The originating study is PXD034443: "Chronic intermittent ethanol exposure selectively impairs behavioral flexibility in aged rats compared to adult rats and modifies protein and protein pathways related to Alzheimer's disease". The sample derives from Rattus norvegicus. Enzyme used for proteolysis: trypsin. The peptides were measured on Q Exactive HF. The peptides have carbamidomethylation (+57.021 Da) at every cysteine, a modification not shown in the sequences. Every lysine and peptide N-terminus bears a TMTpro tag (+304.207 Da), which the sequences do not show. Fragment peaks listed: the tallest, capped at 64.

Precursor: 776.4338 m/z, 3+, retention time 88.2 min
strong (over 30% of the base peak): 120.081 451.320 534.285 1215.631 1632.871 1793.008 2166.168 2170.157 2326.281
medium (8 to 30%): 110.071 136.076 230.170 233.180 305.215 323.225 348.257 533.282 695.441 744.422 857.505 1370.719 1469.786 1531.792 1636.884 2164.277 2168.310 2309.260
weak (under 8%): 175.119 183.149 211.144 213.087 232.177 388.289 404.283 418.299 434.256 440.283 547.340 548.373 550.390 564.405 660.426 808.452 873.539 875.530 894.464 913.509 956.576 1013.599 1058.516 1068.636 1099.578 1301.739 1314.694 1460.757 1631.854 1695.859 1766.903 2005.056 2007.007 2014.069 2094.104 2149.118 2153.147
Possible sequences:
- NDPLLVGVPASENPFK plus a sodium ion in place of a proton (+21.982 Da), site not determined (prob. 0.90)
Species: Rattus norvegicus; Measured neutral mass: 2326.280 Da
Peak identities:
120.081	Imm-F
305.215	cleaved tag
451.320	y1
534.285	b2
695.441	y3
744.422	b4
857.505	b5
956.576	b6
1013.599	b7
1215.631	y8
1314.694	y9